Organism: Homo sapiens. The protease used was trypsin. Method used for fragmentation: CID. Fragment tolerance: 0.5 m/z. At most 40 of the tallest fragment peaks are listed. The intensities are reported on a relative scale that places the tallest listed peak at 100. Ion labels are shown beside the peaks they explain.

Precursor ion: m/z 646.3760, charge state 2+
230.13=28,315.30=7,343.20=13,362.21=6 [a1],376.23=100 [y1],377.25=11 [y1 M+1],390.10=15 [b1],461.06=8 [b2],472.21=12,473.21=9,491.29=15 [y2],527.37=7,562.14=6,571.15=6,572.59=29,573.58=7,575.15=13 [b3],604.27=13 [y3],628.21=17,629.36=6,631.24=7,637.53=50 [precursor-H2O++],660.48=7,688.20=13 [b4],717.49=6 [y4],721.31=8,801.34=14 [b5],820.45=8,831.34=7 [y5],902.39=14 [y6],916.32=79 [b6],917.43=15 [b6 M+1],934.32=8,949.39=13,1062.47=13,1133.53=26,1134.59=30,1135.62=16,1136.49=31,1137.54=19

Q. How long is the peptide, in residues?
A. Residue count: 7.

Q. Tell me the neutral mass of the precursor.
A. With 1.00728 as the proton mass, (m/z − 1.00728) × 2 = 1290.737 Da.

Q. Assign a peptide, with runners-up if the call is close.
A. [+229.1629]-C[+57.0215]ANLLDK[+229.1629]
P(correct): 0.99
Runners-up: none

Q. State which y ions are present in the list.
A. y1, y2, y3, y4, y5 and y6.